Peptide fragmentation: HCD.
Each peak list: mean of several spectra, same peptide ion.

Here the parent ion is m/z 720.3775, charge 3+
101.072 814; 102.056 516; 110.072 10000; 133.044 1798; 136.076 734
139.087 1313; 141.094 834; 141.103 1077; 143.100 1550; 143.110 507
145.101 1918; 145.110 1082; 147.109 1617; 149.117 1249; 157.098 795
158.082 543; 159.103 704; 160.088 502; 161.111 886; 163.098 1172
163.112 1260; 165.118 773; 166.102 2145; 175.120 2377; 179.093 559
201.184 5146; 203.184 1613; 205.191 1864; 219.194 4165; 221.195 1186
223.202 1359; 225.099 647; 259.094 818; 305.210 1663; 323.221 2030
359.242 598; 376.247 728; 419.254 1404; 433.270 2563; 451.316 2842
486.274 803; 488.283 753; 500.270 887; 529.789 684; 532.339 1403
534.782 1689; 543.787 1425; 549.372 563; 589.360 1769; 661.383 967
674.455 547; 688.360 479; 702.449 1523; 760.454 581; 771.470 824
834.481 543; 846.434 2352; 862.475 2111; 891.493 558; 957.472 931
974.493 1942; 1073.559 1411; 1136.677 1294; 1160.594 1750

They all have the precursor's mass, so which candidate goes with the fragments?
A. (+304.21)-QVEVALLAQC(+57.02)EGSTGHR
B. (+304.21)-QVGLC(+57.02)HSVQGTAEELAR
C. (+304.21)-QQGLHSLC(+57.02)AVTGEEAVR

B, i.e. (+304.21)-QVGLC(+57.02)HSVQGTAEELAR.

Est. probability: 99%
Peak annotations: 175.120 is y1 +R; 359.242 is y3 +LA; 488.283 is y4 +E; 688.360 is y6 +AE; 846.434 is y8 +GT; 974.493 is y9 +Q; 1073.559 is y10 +V; 1160.594 is y11 +S; 433.270 is b1 +(+304.21)-Q; 532.339 is b2 +V; 589.360 is b3 +G; 702.449 is b4 +L; 862.475 is b5 +C(+57.02); 500.270 is b6++ +H; 543.787 is b7++ +S; 534.782 is b7-H2O++; 674.455 is a4; 834.481 is a5; 101.072 is imm Q; 102.056 is imm E; 110.072 is imm H; 133.044 is imm C(cam); 305.210 is cleaved tag